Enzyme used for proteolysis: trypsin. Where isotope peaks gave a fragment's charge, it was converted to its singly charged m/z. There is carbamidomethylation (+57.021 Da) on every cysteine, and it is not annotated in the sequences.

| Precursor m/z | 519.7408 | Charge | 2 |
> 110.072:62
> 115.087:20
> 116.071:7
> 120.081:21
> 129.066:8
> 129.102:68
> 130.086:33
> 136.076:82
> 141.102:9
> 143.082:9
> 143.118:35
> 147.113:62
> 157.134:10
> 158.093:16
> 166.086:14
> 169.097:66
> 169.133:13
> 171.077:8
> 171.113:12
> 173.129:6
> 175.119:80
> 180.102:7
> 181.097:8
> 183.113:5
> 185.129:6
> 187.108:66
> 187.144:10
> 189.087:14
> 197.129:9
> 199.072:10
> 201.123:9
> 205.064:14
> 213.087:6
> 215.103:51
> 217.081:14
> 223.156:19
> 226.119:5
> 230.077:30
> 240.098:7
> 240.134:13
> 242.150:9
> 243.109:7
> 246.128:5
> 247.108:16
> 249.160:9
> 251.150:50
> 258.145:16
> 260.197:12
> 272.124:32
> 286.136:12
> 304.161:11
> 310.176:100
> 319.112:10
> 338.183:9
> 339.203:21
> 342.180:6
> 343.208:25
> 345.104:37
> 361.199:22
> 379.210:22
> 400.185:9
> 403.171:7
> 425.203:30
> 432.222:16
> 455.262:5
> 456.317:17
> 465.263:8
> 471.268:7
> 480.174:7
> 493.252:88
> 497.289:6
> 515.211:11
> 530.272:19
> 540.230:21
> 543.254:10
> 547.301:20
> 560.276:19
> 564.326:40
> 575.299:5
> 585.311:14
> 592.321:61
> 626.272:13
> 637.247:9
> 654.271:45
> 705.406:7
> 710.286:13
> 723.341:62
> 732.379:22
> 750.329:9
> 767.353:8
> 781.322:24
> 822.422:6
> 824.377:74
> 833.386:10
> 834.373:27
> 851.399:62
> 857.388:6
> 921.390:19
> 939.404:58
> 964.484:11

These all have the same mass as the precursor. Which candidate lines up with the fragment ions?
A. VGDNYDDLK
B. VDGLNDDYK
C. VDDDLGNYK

B. The b and y ion matches total 5 for A, 10 for B and 5 for C.

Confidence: confident, 99%
Peak identities: 129.102: y1-H2O+; 130.086: y1-NH3+; 136.076: immonium Y; 147.113: y1+; 187.108: a2+; 215.103: b2+; 272.124: b3+; 310.176: y2+; 345.104: internal-NDD; 400.185: internal-DGLN; 425.203: y3+; 540.230: y4+; 637.247: y5-NH3+; 654.271: y5+; 750.329: y6-NH3+; 767.353: y6+; 824.377: y7+; 921.390: y8-H2O+; 939.404: y8+